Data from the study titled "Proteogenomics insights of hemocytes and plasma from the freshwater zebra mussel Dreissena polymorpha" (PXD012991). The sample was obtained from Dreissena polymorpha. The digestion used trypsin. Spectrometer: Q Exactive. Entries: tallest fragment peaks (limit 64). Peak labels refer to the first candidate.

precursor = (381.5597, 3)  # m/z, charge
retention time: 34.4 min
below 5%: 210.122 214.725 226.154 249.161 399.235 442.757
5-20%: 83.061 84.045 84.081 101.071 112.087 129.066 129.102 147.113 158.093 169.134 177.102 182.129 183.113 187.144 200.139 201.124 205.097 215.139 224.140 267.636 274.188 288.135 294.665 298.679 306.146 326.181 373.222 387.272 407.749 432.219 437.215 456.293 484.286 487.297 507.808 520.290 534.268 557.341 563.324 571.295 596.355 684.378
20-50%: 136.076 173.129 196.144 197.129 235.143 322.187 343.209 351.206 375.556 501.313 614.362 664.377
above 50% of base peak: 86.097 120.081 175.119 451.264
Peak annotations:
y1+: 175.12
y3+: 432.22
y4++: 294.67
y5++: 351.21
y6++: 407.75
y7++: 451.26
y8++: 507.81
y1-NH3+: 158.09
y4-NH3+: 571.30
y5-NH3+: 684.38
y6-NH3++: 399.24
b2-H2O+: 224.14
a1+: 101.07
prec-H2O+++: 375.56
E-H2O immonium: 84.05
L/I immonium: 86.10
R-NH3 immonium: 112.09
Possible identities:
1. QLSLLRQER | 0.99
PTMs: none | Formula: C48H87N17O15 | Error: +0.5 ppm | Matched intensity: 33% | Backbone bonds with an ion: 7 of 8 | Neutral mass: 1141.657 Da | Stretches of unproven order: Q7-E8